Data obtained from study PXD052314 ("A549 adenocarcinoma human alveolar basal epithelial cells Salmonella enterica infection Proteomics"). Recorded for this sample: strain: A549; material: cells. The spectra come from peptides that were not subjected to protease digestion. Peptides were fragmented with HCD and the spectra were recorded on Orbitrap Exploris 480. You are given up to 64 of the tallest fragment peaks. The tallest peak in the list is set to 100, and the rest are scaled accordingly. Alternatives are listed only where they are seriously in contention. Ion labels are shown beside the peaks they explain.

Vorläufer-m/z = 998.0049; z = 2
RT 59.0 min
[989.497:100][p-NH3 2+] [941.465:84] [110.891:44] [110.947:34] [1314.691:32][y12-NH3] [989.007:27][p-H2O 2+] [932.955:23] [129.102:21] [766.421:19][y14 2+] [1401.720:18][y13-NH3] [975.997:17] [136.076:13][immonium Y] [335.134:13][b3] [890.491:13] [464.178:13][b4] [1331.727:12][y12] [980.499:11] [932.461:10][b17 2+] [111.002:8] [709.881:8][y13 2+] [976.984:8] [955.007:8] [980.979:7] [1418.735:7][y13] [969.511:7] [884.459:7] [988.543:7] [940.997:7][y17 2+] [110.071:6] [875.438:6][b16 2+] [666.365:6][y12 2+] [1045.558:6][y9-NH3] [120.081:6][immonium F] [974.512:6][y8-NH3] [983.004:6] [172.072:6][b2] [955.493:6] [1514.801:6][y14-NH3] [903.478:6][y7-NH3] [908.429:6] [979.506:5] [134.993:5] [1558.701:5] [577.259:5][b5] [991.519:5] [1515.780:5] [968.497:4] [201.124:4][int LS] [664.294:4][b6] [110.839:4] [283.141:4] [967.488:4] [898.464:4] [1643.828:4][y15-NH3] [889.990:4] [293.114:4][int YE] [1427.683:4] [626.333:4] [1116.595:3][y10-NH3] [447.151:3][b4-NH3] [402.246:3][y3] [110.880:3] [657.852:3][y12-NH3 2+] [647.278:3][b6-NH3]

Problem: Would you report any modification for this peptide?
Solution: Negative.

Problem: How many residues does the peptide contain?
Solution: The peptide has 18 residues.

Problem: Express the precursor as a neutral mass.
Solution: 1993.995 Da [(m/z − 1.00728) × 2].

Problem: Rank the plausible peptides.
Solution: NGYELSPTAAANFTRRNL [99%]

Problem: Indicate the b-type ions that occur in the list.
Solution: b2, b3, b4, b5, b6, b16 and b17.

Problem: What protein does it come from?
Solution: Proteasome subunit beta type-2 (PSMB2, P49721, Homo sapiens), residues 71 to 88.

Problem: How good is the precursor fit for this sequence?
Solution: Error in ppm: -0.9 (calculated m/z 998.0058).

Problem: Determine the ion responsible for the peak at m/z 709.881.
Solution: The peak at m/z 709.881 comes from y13 2+, that is, the last 13 residues (SPTAAANFTRRNL), charge 2+.